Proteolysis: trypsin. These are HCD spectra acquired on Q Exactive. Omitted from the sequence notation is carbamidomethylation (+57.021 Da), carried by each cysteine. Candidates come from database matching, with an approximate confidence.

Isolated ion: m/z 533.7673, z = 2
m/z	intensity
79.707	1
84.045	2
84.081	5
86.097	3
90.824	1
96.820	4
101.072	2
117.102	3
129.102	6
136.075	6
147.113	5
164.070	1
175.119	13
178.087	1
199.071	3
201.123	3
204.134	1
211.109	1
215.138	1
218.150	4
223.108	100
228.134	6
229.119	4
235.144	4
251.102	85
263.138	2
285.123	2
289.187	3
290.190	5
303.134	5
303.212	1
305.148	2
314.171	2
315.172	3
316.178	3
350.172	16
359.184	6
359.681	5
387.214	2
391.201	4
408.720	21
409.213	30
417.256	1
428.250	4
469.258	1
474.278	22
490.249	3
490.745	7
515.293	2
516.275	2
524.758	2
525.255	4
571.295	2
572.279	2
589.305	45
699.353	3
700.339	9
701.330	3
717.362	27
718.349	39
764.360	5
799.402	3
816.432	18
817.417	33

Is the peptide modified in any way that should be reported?
No.

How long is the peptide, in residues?
It has 9 residues.

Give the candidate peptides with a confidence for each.
SYVQDGNKR [0.99]

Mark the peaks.
- y1 +R, 175.119
- y2 +K, 303.212
- y3 +N, 417.256
- y4 +G, 474.278
- y5 +D, 589.305
- y6 +Q, 717.362
- y6++, 359.184
- y7 +V, 816.432
- y7++, 408.720
- y8++ +Y, 490.249
- b2 +SY, 251.102
- b3 +V, 350.172
- y5-H2O, 571.295
- y5-NH3, 572.279
- y6-H2O, 699.353
- y6-NH3, 700.339
- y7-NH3, 799.402
- a2, 223.108
- p-H2O++, 524.758
- p-NH3++, 525.255
- int. VQ, 228.134
- int. YV-CO, 235.144
- int. YV, 263.138
- imm(Q-NH3), 84.045
- imm(K-NH3), 84.081
- imm(Q), 101.072
- imm(Y), 136.075

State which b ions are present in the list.
b2 and b3.

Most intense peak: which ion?
The m/z 223.108 peak is a2, meaning the first 2 residues (SY), charge 1+, minus CO.

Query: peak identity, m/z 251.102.
At m/z 251.102 the ion is b2, which denotes the first 2 residues (SY), charge 1+.